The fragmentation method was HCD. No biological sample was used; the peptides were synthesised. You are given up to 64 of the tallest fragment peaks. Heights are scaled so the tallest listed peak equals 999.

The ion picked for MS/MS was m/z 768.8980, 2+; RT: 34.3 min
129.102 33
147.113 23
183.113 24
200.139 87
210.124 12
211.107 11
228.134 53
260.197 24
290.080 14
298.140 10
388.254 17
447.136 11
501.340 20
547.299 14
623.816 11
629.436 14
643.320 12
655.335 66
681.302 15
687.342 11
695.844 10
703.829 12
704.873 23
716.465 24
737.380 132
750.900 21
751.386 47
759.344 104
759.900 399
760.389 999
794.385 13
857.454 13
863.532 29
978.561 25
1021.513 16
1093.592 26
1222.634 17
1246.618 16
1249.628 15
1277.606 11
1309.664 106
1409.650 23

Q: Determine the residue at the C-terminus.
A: Lysine [K].

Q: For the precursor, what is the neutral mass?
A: That works out to 1535.781 Da: (m/z − 1.00728) × 2.

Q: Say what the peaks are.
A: y1 147.113; y2 260.197; y3 388.254; y4 501.340; y5 629.436; y6 716.465; y7 863.532; y8 978.561; y9 1093.592; y9(2+) 547.299; y10 1222.634; y11 1309.664; y11(2+) 655.335; y12(2+) 704.873; b2 228.134; b11 1277.606; b12(2+) 695.844; y1-H2O 129.102; b2-H2O 210.124; b2-NH3 211.107; b3-NH3 298.140; b12-NH3(2+) 687.342; a2 200.139; p-H2O(2+) 759.900; p-NH3(2+) 760.389; int. SEDD 447.136

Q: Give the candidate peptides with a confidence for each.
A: QVSEDDFSKLQLK (confidence 99%)

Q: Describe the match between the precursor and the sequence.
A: Taking 768.8988 as the calculated m/z, the error equals -1.1 ppm.

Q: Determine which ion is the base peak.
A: Identity of m/z 760.389: p-NH3(2+) - the whole peptide after loss of ammonia.

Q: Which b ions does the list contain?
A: b2, b11 and b12.

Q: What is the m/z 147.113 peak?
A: Identity of m/z 147.113: y1 - the last residue (K), charge 1+.